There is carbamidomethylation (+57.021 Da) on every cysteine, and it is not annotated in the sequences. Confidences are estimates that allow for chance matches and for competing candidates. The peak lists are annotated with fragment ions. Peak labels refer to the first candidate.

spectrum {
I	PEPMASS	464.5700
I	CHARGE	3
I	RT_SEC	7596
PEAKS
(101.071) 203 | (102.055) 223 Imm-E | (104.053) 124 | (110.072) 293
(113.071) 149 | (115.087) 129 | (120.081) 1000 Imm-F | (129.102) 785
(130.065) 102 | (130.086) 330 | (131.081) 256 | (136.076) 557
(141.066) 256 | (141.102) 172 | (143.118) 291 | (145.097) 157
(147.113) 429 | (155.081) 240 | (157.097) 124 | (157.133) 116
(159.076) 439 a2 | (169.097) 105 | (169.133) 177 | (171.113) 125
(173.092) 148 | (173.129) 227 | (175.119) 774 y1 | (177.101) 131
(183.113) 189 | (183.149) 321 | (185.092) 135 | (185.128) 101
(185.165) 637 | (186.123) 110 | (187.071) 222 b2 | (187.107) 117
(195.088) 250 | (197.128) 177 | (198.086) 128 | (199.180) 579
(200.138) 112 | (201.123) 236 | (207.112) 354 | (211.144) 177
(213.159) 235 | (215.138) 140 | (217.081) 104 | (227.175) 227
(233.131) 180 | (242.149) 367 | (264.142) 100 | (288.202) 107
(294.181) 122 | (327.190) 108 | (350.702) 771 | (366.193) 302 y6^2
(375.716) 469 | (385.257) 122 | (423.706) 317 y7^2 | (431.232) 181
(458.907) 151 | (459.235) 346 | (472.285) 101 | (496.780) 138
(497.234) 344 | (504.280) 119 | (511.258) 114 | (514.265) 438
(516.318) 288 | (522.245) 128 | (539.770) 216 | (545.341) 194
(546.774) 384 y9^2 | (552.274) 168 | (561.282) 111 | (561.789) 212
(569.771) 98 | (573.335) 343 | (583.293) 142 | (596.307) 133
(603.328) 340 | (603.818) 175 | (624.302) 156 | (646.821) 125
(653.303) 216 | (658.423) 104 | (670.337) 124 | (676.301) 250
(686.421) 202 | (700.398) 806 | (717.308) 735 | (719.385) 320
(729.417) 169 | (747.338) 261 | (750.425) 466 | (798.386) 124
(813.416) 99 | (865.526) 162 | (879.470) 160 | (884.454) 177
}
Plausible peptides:
1. GEIVFN[Deamidated]GDRLDR (75%)
2. something else (25%)
Measured neutral mass: 1390.688 Da

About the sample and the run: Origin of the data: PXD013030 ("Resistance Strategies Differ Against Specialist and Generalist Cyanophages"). Sample details: organism: Synechococcus; treatment: cyanophage infection. The digestion used trypsin. Precursors were fragmented using HCD; instrument: Q Exactive.